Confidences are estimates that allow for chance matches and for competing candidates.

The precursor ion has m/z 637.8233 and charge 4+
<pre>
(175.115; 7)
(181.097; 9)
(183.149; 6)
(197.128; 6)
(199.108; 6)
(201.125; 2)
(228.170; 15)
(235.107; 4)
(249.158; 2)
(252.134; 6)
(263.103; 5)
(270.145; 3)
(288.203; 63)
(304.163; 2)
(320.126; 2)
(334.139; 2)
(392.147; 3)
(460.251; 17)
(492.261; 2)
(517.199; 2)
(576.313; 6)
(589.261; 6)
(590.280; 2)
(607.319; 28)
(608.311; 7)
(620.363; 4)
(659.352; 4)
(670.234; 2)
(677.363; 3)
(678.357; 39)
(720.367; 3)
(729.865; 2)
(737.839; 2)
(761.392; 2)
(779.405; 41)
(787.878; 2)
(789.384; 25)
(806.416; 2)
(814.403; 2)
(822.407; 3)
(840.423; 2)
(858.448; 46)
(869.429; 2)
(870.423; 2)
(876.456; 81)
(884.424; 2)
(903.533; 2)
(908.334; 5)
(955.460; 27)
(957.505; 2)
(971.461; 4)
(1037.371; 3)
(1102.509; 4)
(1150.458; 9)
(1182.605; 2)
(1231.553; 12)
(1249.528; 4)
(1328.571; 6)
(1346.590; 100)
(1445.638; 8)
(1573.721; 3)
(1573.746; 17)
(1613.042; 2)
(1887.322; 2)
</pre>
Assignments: 288.203 -> y2+, 460.251 -> y4+, 607.319 -> y5+, 304.163 -> y5++, 678.357 -> y6+, 779.405 -> y7+, 876.456 -> y8+, 228.170 -> b2+, 1182.605 -> b10+, 729.865 -> b12++, 1573.746 -> b13+, 761.392 -> y7-H2O+, 858.448 -> y8-H2O+, 181.097 -> internal PT-H2O, 197.128 -> internal PV, 199.108 -> internal PT, 235.107 -> internal DF-CO, 252.134 -> internal PTA-H2O, 263.103 -> internal DF, 270.145 -> internal PTA, 320.126 -> internal FGD, 392.147 -> internal DFE, 576.313 -> internal PVIEH, 589.261 -> internal PTAFGD, 677.363 -> internal PVIEHT
ID: VKPVIEHTYDFEDVPTAFGDLR (90%)
PTMs: none; Precursor error: -0.2 ppm; Backbone bonds with an ion: 10 of 21; Species: Sordaria macrospora; Order taken from the database: V1-K2, P3-D10, F11-E12, G19-D20, L21-R22

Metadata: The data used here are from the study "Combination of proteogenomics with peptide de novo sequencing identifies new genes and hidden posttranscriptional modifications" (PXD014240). This one is from Sordaria macrospora. The sample: strain: R19027 (wild type); genotype: wild type; genome: PRJNA391581; material: mycelium; time: 7 days; medium: BMM liquid medium; method: trypsin digestion, pH 8. The proteins underwent trypsin digestion.